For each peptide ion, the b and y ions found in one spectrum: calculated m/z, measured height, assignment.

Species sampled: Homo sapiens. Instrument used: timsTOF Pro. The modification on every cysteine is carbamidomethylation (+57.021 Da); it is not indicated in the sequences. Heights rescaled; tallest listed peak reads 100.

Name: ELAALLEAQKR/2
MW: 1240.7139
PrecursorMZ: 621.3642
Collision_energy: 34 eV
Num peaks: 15
243.13 39 b2
303.21 7 y2
314.17 43 b3
385.21 49 b4
431.27 29 y3
498.29 31 b5
502.31 63 y4
611.38 33 b6
631.35 100 y5
744.44 77 y6
857.52 44 y7
928.56 60 y8
999.59 91 y9
1067.61 23 b10
1112.68 30 y10

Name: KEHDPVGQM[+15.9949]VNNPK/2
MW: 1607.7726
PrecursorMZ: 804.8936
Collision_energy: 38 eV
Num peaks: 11
258.14 38 b2
395.20 57 b3
510.23 100 b4
706.35 20 b6
763.37 63 b7
846.41 36 y7
891.43 9 b8
903.44 39 y8
1002.50 23 y9
1099.56 23 y10
1214.58 9 y11

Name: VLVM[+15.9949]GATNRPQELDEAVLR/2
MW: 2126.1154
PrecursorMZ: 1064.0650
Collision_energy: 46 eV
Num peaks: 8
458.31 86 y4
459.26 46 b4
587.35 100 y5
688.37 75 b7
702.38 21 y6
815.46 29 y7
958.51 34 b9
1055.57 95 b10

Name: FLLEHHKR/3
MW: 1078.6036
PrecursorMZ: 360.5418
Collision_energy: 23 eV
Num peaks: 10
261.16 23 b2
289.17 100 y4(2+)
303.21 37 y2
353.69 31 y5(2+)
410.23 44 y6(2+)
440.27 47 y3
466.77 45 y7(2+)
577.33 29 y4
706.37 31 y5
819.46 23 y6

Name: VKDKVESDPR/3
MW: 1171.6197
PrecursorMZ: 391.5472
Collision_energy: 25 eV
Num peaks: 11
228.17 3 b2
272.17 100 y2
343.20 18 b3
471.29 7 b4
473.24 6 y8(2+)
474.23 19 y4
570.36 8 b5
603.27 15 y5
702.34 16 y6
830.44 20 y7
945.46 13 y8

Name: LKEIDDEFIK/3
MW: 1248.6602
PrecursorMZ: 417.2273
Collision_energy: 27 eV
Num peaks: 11
242.19 52 b2
260.20 25 y2
371.23 56 b3
407.27 65 y3
536.31 100 y4
599.34 44 b5
651.33 27 y5
714.37 19 b6
766.36 31 y6
843.41 20 b7
990.48 9 b8

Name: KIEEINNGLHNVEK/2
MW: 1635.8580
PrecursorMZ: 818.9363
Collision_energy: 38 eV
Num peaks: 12
375.22 61 y3
500.27 59 b4
613.36 37 b5
626.33 94 y5
727.40 62 b6
841.44 14 b7
910.47 70 y8
1011.55 14 b9
1024.52 59 y9
1137.60 100 y10
1266.64 54 y11
1395.69 39 y12

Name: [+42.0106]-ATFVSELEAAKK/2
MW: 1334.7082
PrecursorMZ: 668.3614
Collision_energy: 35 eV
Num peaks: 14
215.10 74 b2
275.21 61 y2
346.24 45 y3
362.17 100 b3
417.28 19 y4
461.24 33 b4
546.32 28 y5
548.27 45 b5
659.41 43 y6
788.45 50 y7
790.40 38 b7
875.48 94 y8
974.55 38 y9
1121.62 35 y10

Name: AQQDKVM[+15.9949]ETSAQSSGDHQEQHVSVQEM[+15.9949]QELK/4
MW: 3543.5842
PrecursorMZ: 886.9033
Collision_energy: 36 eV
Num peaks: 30
328.16 63 b3
473.72 43 b8(2+)
524.24 100 b9(2+)
554.27 33 y9(2+)
567.76 45 b10(2+)
664.33 70 y5
667.31 37 b12(2+)
670.35 35 b6
710.82 18 b13(2+)
736.36 16 y12(2+)
793.38 20 y6
817.39 16 b7
864.91 48 y14(2+)
921.43 28 y7
933.44 51 y15(2+)
1019.47 56 y17(2+)
1020.50 22 y8
1037.44 36 b19(2+)
1047.48 7 b9
1062.98 60 y18(2+)
1101.47 51 b20(2+)
1106.50 29 y19(2+)
1107.54 23 y9
1134.51 34 b10
1170.53 28 y20(2+)
1205.55 26 b11
1206.05 8 y21(2+)
1206.60 27 y10
1219.54 26 b22(2+)
1249.56 24 y22(2+)

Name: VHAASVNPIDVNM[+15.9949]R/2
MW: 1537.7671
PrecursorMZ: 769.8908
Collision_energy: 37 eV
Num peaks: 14
237.13 64 b2
308.17 49 b3
379.21 62 b4
466.24 100 b5
535.27 46 y4
565.31 55 b6
650.29 12 y5
679.35 80 b7
763.38 57 y6
860.43 34 y7
974.47 11 y8
1004.52 70 b10
1160.57 41 y10
1302.65 68 y12